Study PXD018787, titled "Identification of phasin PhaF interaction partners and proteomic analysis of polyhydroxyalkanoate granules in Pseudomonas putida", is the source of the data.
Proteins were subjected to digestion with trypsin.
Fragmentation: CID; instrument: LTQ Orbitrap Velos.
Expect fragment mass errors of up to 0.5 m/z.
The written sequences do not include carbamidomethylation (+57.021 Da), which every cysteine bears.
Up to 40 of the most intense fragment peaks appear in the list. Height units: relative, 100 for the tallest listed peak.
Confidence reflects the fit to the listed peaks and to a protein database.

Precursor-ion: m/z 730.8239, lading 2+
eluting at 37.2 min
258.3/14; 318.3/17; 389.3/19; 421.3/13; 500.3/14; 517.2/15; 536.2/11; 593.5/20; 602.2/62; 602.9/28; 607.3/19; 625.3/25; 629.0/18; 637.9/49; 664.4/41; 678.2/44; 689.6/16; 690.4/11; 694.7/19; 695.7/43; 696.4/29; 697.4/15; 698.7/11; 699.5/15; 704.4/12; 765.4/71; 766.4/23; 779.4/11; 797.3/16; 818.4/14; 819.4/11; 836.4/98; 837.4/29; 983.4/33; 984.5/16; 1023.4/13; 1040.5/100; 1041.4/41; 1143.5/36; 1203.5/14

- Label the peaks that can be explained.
  258.3 b(3), 318.3 y(3), 389.3 y(4), 421.3 b(4), 500.3 y(5)-NH3, 517.2 y(5), 593.5 y(11)-H2O 2+, 602.2 y(11) 2+, 607.3 b(6)-H2O, 625.3 b(6), 637.9 y(12) 2+, 664.4 y(6), 696.4 b(7), 697.4 b(7) M+1, 765.4 y(7), 766.4 y(7) M+1, 779.4 b(8)-H2O, 797.3 b(8), 818.4 y(8)-H2O, 836.4 y(8), 837.4 y(8) M+1, 983.4 y(9), 984.5 y(9) M+1, 1023.4 y(10)-NH3, 1040.5 y(10), 1041.4 y(10) M+1, 1143.5 b(11), 1203.5 y(11)

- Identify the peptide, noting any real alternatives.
  DAAYGFATM(+15.99)QAGNK (very high, 99%)

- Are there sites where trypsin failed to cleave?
  Zero missed sites.

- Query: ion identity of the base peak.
  m/z 1040.5 is y(10): the last 10 residues (GFATMQAGNK), charge 1+.